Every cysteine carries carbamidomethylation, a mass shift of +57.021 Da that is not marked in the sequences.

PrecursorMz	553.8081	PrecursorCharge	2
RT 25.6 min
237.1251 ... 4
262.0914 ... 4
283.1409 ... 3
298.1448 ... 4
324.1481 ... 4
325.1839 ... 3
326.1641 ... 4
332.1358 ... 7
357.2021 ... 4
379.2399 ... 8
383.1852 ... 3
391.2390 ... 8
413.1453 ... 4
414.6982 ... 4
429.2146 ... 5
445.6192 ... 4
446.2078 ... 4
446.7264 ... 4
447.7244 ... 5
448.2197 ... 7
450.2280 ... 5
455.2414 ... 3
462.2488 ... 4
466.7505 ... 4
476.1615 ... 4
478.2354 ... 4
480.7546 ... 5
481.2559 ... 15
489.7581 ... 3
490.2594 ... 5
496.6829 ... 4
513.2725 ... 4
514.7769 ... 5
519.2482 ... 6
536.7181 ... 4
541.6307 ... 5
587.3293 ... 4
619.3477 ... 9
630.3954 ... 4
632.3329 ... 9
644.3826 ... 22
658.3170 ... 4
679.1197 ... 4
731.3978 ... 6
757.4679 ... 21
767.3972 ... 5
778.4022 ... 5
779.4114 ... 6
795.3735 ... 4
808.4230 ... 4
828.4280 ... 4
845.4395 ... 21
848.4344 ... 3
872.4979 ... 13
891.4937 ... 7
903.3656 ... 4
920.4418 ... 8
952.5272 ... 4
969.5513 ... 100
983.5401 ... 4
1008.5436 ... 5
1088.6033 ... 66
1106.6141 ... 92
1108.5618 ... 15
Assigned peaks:
* 391.24 = y3 +PFK
* 644.38 = y5 +PR
* 757.47 = y6 +L
* 379.24 = y6^2+
* 872.50 = y7 +D
* 969.55 = y8 +P
* 480.75 = b8^2+
* 952.53 = y8-17
* 332.14 = b3-18
* 1106.61 = precursor
Match: HPDLPRPFK - high, 99%
Modifications: none
Molecular formula: C52H79N15O12
Monoisotopic mass: 1105.6033 Da
Precursor error: -1.5 ppm
Explained intensity: 45%
Taxon: Caulobacter vibrioides
Stretches of unproven order: P5-R6, P7-F8

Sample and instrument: The sample under study is from Caulobacter vibrioides NA1000. The sample: strain: NA1000; material: whole cells. Peptides were generated by digestion with trypsin. Source instrument: timsTOF Pro.